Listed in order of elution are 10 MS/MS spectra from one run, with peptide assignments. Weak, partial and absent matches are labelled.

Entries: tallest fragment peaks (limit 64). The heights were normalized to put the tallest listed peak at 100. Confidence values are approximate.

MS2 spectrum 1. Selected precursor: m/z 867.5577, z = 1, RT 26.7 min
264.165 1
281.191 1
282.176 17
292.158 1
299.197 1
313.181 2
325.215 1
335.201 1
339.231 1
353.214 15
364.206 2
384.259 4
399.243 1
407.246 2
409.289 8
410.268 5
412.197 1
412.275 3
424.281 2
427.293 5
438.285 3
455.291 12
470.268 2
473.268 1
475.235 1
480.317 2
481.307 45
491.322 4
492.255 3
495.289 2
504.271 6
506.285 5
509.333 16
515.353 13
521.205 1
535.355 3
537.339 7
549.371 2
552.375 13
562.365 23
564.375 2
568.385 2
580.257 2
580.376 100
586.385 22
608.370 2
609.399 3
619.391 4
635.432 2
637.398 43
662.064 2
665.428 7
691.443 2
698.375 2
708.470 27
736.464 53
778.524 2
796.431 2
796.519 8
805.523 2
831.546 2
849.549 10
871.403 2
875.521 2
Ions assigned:
282.176	b3
325.215	a4
335.201	b4-18
353.214	b4
384.259	int(KVGV)
410.268	int(PIAK)
481.307	b5
509.333	int(PIAKV)
515.353	y5
552.375	a6
562.365	b6-18
580.376	b6
586.385	y6
609.399	a7
619.391	b7-18
637.398	b7
708.470	a8
736.464	b8
796.519	y8
849.549	parent-18
Proposed peptide: APIAKVGVL
Confidence in the match: 99%
Elemental formula: C41H74N10O10
Bond coverage: 7 of 8
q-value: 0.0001

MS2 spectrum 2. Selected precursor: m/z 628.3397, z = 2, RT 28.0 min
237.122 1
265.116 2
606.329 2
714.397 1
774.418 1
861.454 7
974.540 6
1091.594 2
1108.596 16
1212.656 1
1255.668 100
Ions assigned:
237.122	a2
265.116	b2
774.418	y6-17
861.454	y7-17
974.540	y8-17
1255.668	parent
Proposed peptide: TYISAIRERF
Confidence in the match: 60%

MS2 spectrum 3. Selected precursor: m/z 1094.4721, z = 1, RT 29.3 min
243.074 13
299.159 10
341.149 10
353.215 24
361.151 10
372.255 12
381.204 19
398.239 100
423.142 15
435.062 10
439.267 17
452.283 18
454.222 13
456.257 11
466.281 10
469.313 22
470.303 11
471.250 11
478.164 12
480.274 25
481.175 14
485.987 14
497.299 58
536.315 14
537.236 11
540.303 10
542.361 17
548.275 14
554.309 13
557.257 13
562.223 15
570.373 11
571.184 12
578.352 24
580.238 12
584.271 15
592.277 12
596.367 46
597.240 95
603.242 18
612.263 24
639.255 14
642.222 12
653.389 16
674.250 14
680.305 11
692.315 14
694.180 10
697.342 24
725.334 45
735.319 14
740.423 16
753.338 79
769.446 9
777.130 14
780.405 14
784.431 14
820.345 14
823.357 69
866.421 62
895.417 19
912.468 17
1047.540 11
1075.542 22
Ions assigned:
584.271	a7
612.263	b7
697.342	a8
725.334	b8
823.357	y8
895.417	b10-18
Proposed peptide: AEAPGGELMGY
Confidence in the match: 85%
Elemental formula: C47H71N11O17S
Bond coverage: 3 of 10
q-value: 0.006
Probably mixed in: VQIGVVGGSDY/1 at m/z 1093.54, with b4 398.239, b7 653.389, y8 753.338, y9 866.421, b10 912.468

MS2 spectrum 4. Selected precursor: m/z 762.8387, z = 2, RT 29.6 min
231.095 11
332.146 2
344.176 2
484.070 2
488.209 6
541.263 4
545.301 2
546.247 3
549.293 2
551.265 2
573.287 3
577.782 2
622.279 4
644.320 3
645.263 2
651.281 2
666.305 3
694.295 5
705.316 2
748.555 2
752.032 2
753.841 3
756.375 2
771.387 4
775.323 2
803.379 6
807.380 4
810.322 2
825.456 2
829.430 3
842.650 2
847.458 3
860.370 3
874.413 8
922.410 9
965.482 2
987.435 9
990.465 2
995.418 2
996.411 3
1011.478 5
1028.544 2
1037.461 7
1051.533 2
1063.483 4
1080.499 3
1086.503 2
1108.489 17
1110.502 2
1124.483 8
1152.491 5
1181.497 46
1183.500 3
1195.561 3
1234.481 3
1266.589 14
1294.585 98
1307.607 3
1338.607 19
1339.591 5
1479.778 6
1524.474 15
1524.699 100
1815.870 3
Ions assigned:
231.095	y2
344.176	y3
488.209	b4
651.281	b5
666.305	y6
753.841	parent-18(2+)
803.379	y7
874.413	y8
987.435	b8
1037.461	y9
1124.483	b9
1152.491	y10
1181.497	b10
1266.589	a11
1294.585	b11
1338.607	y11
1339.591	y11 M+1
Proposed peptide: SVWDYAHQHGIPD
Confidence in the match: 99%
Elemental formula: C69H93N19O21
Bond coverage: 10 of 12
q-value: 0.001

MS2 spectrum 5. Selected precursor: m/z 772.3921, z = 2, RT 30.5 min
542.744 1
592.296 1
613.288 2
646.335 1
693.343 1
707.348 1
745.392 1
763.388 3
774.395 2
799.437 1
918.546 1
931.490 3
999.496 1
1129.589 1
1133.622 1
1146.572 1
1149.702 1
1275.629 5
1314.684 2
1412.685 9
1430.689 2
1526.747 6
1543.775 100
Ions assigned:
613.288	y5
646.335	b5
745.392	b6
763.388	parent-18(2+)
931.490	b8
1129.589	b10-17
1146.572	b10
1275.629	b11
1314.684	y11
1412.685	b12
1543.775	parent
Proposed peptide: NDRIFVSVTNEHL
Confidence in the match: 99%
Elemental formula: C67H106N20O22
Bond coverage: 7 of 12
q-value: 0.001

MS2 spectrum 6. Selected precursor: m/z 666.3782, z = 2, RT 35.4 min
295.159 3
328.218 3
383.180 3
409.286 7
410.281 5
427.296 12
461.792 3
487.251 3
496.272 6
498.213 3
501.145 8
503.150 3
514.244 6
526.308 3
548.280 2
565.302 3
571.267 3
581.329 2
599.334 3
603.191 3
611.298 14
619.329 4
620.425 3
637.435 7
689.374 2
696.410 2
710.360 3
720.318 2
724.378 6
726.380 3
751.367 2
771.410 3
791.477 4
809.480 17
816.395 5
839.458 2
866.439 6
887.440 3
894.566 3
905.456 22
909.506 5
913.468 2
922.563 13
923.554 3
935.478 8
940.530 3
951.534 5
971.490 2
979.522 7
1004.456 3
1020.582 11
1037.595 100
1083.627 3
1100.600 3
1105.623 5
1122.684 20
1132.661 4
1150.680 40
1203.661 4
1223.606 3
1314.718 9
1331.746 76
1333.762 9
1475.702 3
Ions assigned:
295.159	y2
409.286	b4-18
410.281	b4-17
427.296	b4
461.792	b9(2+)
496.272	int(PLGDL)
611.298	int(PLGDLD)
637.435	b6
791.477	b8-18
809.480	b8
887.440	y8-18
894.566	a9
905.456	y8
922.563	b9
923.554	b9 M+1
1020.582	b10-17
1037.595	b10
1122.684	a11
1150.680	b11
1203.661	y11
1331.746	parent
Proposed peptide: KAKVPLGDLDLY
Confidence in the match: 99%
Elemental formula: C62H102N14O18
Bond coverage: 7 of 11
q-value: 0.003

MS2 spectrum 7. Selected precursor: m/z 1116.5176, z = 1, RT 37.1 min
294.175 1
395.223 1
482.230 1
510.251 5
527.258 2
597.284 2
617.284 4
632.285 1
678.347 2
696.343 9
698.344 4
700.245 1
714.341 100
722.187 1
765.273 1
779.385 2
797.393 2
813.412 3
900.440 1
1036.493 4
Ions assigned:
294.175	int(VPP)
395.223	int(PPVT)
482.230	b5-18
510.251	int(PPVTD)
597.284	b6
617.284	y5
678.347	b7-18
696.343	b7
714.341	y6
779.385	b8-18
797.393	b8
813.412	y7
900.440	y8
Proposed peptide: SESVPPVTDW
Confidence in the match: 99%
Elemental formula: C50H73N11O18
Bond coverage: 7 of 9
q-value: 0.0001

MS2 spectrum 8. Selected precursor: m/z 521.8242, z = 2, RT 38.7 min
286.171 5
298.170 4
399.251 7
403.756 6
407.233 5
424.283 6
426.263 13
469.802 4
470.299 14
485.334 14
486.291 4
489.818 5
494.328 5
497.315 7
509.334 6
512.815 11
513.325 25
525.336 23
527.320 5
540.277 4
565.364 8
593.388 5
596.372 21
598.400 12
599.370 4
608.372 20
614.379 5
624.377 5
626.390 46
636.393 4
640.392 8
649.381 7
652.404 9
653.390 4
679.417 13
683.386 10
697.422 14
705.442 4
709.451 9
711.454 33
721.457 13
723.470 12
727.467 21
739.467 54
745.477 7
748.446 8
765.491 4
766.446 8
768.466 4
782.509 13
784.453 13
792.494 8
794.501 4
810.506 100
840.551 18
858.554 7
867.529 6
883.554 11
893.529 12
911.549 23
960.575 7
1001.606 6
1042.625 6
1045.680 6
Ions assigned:
286.171	y3-18
298.170	b3
399.251	y4-18
426.263	b4
469.802	y9-17(2+)
512.815	parent-18(2+)
513.325	parent-17(2+)
525.336	b5
599.370	y6-18
608.372	b6-18
626.390	b6
721.457	b7-18
727.467	y7-18
739.467	b7
745.477	y7
782.509	a8
792.494	b8-18
810.506	b8
840.551	y8-18
858.554	y8
883.554	a9
893.529	b9-18
911.549	b9
Proposed peptide: SPIKVTLATL
Confidence in the match: 99%
Elemental formula: C48H87N11O14
Bond coverage: 8 of 9
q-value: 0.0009

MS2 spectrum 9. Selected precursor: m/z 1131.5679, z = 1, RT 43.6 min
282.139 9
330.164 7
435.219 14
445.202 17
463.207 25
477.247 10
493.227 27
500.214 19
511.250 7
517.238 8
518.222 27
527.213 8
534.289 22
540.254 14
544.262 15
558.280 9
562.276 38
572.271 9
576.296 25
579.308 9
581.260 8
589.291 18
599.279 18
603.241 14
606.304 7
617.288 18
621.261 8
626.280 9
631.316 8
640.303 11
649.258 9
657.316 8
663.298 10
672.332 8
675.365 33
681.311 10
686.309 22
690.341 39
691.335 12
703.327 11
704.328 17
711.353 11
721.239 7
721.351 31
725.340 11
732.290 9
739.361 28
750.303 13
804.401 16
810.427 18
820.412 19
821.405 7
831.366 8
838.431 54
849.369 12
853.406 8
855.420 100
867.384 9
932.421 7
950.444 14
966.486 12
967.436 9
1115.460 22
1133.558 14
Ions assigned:
558.280	b5-18
562.276	int(PTTYV)
576.296	b5
640.303	y5-17
657.316	y5
690.341	int(PTTYVQ)
691.335	int(PTTYVQ) M+1
721.351	b6-18
739.361	b6
810.427	a7
820.412	b7-18
821.405	b7-18 M+1
838.431	b7
855.420	y7
966.486	b8
Proposed peptide: IYPTTYVQF
Confidence in the match: 99%
Elemental formula: C56H78N10O15
Bond coverage: 6 of 8
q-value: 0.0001

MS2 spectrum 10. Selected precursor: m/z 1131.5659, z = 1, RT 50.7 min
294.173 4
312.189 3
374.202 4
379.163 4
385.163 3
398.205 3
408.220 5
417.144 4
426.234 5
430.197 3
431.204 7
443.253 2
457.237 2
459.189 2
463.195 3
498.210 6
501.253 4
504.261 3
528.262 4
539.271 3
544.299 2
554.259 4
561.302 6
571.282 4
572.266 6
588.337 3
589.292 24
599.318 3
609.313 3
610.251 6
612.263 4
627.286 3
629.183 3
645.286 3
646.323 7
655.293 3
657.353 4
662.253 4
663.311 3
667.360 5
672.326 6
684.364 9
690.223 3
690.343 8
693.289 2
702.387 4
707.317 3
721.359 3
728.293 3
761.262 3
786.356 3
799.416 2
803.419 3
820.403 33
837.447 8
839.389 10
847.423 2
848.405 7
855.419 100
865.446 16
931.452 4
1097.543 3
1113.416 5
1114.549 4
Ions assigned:
312.189	int(PLT)
374.202	b3
379.163	int(TNY)
426.234	int(PLTN)
430.197	y3
588.337	b5
589.292	int(PLTNY)
627.286	y5-18
645.286	y5
684.364	b6-18
690.343	int(PLTNYT)
702.387	b6
837.447	a7
847.423	b7-18
848.405	b7-17
855.419	y7
865.446	b7
1114.549	parent-17
Proposed peptide: LYPLTNYTF
Confidence in the match: 99%
Elemental formula: C56H78N10O15
Bond coverage: 6 of 8
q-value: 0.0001

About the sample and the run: The biological source of the sample is Homo sapiens. Experimental condition: material: pleural effusion cells; clinical group: epithelioid malignant pleural mesothelioma; extract: HLA class I peptides (W6/32 immunoprecipitation). Was there a digestion step? No, the peptides were measured without protease treatment. The experiment used Bruker Daltonics timsTOF series as its mass spectrometer.